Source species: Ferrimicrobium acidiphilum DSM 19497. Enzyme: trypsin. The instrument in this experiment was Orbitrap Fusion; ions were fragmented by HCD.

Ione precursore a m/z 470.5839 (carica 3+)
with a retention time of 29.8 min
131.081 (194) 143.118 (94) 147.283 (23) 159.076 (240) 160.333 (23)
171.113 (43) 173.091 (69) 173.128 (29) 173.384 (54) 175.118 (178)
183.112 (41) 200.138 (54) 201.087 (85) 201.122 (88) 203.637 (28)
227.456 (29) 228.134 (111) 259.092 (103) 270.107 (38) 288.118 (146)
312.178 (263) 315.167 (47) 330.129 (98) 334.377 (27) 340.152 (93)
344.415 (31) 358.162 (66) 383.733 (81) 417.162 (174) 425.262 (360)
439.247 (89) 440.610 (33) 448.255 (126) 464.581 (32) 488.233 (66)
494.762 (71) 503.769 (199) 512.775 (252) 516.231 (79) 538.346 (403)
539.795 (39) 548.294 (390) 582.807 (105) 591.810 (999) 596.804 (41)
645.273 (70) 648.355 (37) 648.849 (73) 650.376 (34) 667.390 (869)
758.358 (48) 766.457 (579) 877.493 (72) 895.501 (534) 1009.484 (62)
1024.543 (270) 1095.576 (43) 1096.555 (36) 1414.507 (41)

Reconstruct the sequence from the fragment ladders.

The precursor at m/z 470.5839 with charge 3+ has a neutral mass of 1408.730 Da.

Stepping through the y ions from the C-terminus, beginning from water plus a proton (19.018):
y1 175.118: +156.100 = R
y2 312.178: +137.060 = H
y3 425.262: +113.084 = L/I
y4 538.346: +113.084 = L/I
y5 667.390: +129.044 = E
y6 766.457: +99.067 = V
y7 895.501: +129.044 = E
y8 1024.543: +129.042 = E
y9 1095.576: +71.033 = A
Remaining mass between the last y ion and MH+: 314.16 = possibly K + W (order not shown)

With a proton (1.007) as the starting point, the b ladder from the N-terminus reads:
b? 228.134: +227.127 = possibly A + R, or L/I + N, or Q + V (order not shown)
b? 315.167: +87.033 = S

Putting the steps together: {227.127}SAEEVELLHR. This is not a full sequence. L = Leu or Ile.

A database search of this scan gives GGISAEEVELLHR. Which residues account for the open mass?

GGI weighs 227.127, for the gap of 227.127.
The peptide's calculated mass is 1408.731 Da.

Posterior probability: 99%
Peak identities: 131.081: int(SA-28), 143.118: int(GI-28), 159.076: int(SA), 171.113: int(GI), 173.091: int(AE-28), 173.128: int(IS-28), 175.118: y(1), 183.112: int(IS-18), 200.138: a(3), 201.087: int(AE), 201.122: int(IS), 228.134: b(3), 259.092: int(EE), 270.107: int(SAE-18), 288.118: int(SAE), 312.178: y(2), 315.167: b(4), 330.129: int(AEE), 340.152: int(EEV-18), 358.162: int(EEV), 383.733: y(6)(2+), 417.162: int(SAEE), 425.262: y(3), 439.247: y(7)-18(2+), 448.255: y(7)(2+), 464.581: prec-18(3+), 503.769: y(8)-18(2+), 512.775: y(8)(2+), 538.346: y(4), 548.294: y(9)(2+), 582.807: y(10)-18(2+), 591.810: y(10)(2+), 648.355: y(11)(2+), 667.390: y(5), 766.457: y(6), 877.493: y(7)-18, 895.501: y(7), 1024.543: y(8), 1095.576: y(9)